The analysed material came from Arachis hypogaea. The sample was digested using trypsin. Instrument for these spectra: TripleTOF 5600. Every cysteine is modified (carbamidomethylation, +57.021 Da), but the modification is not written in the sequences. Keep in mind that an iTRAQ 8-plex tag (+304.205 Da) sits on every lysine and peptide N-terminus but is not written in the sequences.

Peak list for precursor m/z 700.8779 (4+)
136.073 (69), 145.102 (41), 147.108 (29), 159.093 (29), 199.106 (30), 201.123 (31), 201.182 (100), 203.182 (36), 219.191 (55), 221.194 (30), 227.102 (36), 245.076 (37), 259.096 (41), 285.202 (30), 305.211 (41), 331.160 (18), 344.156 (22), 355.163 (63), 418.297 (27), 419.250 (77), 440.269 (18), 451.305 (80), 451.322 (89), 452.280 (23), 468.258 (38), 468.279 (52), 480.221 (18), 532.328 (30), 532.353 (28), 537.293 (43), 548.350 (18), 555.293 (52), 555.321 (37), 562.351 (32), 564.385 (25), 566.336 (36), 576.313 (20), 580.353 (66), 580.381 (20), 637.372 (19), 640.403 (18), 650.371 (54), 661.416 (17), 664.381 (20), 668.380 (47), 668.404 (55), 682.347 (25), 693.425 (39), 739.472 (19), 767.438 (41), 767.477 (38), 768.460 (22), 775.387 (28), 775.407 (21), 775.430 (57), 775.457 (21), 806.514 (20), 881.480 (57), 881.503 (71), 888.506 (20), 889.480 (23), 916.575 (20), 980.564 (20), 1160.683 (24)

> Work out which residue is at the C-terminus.
Lysine [K].

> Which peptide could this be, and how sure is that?
YSLVNVADEMLTPEQLIEK, probability 99%

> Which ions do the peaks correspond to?
imm Y = 136.073, cleaved tag = 305.211, internal PEQ = 355.163, y1 = 451.322, b1 = 468.279, y6^2+ = 532.328, b2-18 = 537.293, y2-18 = 562.351, y2 = 580.353, a3 = 640.403, b3-18 = 650.371, b3 = 668.380, y4 = 806.514, b5 = 881.503, y5-18 = 916.575, b6 = 980.564, y7 = 1160.683